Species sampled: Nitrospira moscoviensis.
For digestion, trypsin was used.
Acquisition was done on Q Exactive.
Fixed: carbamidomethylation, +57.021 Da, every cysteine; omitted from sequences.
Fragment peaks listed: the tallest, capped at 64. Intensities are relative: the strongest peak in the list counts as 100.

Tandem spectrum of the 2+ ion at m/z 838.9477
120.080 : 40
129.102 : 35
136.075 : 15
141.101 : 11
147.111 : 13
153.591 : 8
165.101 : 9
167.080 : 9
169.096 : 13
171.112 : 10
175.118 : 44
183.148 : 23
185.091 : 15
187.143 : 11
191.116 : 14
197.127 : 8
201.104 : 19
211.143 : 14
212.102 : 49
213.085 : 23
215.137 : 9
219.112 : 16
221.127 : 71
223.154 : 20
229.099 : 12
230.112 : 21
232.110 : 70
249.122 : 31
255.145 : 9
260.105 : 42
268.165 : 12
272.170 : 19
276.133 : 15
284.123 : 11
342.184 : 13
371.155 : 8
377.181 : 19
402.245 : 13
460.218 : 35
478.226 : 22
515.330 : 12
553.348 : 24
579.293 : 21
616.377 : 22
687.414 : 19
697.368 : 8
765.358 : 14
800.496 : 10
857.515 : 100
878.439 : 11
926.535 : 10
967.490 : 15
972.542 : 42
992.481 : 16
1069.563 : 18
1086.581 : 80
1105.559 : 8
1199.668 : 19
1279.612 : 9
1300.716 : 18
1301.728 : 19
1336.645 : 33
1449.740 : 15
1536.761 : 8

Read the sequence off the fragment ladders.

The precursor's neutral mass is 1675.881 Da, given m/z 838.9477 and charge 2+.

For the y series, read from the C-terminus and start from water plus a proton (19.018):
y1 175.118: +156.100 = R
y3 402.245: +227.127 = a gap that fits A + R, or L/I + N, or Q + V (order open)
y4 515.330: +113.085 = L/I
y5 616.377: +101.047 = T
y6 687.414: +71.037 = A
y7 800.496: +113.082 = L/I
y8 857.515: +57.019 = G
y9 972.542: +115.027 = possibly D
y10 1086.581: +114.039 = N
y11 1199.668: +113.087 = L/I
y12 1300.716: +101.048 = T
Subtracting the last y ion from MH+: 376.17 = an unresolved gap

Stepping through the b ions from the N-terminus, beginning from a proton (1.007):
b2 249.122: +248.115 = a gap that fits F + T (order open)
b3 377.181: +128.059 = Q
b4 478.226: +101.045 = T

Putting the steps together: [248.115]QTLN[115.027]GLATL[227.127]R. This is not a full sequence. Mass does not tell L from I, so L stands for either.

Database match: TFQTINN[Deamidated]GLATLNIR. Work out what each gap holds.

248.115: TF, 248.116 by calculation
115.027: N[Deamidated], 115.027 by calculation
227.127: NI, 227.127 by calculation
Its calculated mass is 1675.889 Da, and the precursor gives 1675.881.

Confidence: 99%
Matched peaks: imm. F (120.080) | int GL (171.112) | y1 (175.118) | int TI-CO (187.143) | int TI-H2O (197.127) | int QT-H2O (212.102) | int TI (215.137) | a2 (221.127) | int QT (230.112) | b2 (249.122) | int FQ (276.133) | b3 (377.181) | y3 (402.245) | b4-H2O (460.218) | b4 (478.226) | y4 (515.330) | y5 (616.377) | y6 (687.414) | y7 (800.496) | y8 (857.515) | y9 (972.542) | y10-NH3 (1069.563) | y10 (1086.581) | y11 (1199.668) | y12 (1300.716) | y12 isotope (1301.728)